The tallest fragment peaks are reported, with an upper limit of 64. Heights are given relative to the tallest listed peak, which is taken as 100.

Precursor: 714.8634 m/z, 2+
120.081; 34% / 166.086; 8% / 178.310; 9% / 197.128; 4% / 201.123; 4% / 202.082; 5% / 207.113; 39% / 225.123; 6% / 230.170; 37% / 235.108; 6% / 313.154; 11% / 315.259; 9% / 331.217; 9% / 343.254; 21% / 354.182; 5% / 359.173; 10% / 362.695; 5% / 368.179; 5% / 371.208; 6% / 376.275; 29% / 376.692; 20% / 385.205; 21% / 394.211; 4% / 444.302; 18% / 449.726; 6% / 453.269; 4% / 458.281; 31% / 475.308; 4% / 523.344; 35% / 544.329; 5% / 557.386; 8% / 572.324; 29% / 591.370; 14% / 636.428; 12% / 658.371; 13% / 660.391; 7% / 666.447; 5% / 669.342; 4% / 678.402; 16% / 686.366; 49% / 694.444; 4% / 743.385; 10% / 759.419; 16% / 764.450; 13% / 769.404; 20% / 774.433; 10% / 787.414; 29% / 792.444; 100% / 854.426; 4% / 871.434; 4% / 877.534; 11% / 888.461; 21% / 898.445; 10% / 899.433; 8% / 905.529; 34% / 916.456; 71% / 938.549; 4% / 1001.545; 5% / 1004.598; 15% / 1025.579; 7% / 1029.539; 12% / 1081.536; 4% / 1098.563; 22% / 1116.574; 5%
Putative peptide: [TMT6plex]-LDNNTELSFF (confidence 99%)
Modified residues: a TMT 6/10/11-plex tag on the N-terminus; Formula: C62[13C]4H98N13[15N]O21; Theoretical neutral mass: 1427.7136 Da; Precursor mass error: -0.9 ppm; Bond coverage: 9 of 9; Organism: Mus musculus; Observed mass: 1427.712 Da
Interpreted peaks:
120.081; 34% imm F / 166.086; 8% y1 / 178.310; 9% unknown / 197.128; 4% unknown / 201.123; 4% unknown / 202.082; 5% unknown / 207.113; 39% unknown / 225.123; 6% unknown / 230.170; 37% whole tag / 235.108; 6% unknown / 313.154; 11% y2 / 315.259; 9% a1 / 331.217; 9% unknown / 343.254; 21% b1 / 354.182; 5% unknown / 359.173; 10% unknown / 362.695; 5% unknown / 368.179; 5% unknown / 371.208; 6% unknown / 376.275; 29% unknown / 376.692; 20% unknown / 385.205; 21% unknown / 394.211; 4% unknown / 444.302; 18% unknown / 449.726; 6% unknown / 453.269; 4% unknown / 458.281; 31% b2 / 475.308; 4% unknown / 523.344; 35% unknown / 544.329; 5% a3 / 557.386; 8% unknown / 572.324; 29% b3 / 591.370; 14% unknown / 636.428; 12% unknown / 658.371; 13% a4 / 660.391; 7% unknown / 666.447; 5% unknown / 669.342; 4% b4-NH3 / 678.402; 16% unknown / 686.366; 49% b4 / 694.444; 4% unknown / 743.385; 10% unknown / 759.419; 16% a5 / 764.450; 13% unknown / 769.404; 20% b5-H2O / 774.433; 10% unknown / 787.414; 29% b5 / 792.444; 100% unknown / 854.426; 4% unknown / 871.434; 4% unknown / 877.534; 11% unknown / 888.461; 21% a6 / 898.445; 10% b6-H2O / 899.433; 8% b6-NH3 / 905.529; 34% unknown / 916.456; 71% b6 / 938.549; 4% unknown / 1001.545; 5% a7 / 1004.598; 15% unknown / 1025.579; 7% unknown / 1029.539; 12% b7 / 1081.536; 4% unknown / 1098.563; 22% b8-H2O / 1116.574; 5% b8

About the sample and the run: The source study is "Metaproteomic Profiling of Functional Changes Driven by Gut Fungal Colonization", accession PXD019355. Sample origin: Mus musculus. Conditions of this sample: material: jejunal tissue. Protein digestion was performed with trypsin. Acquisition: HCD on Orbitrap Fusion Lumos.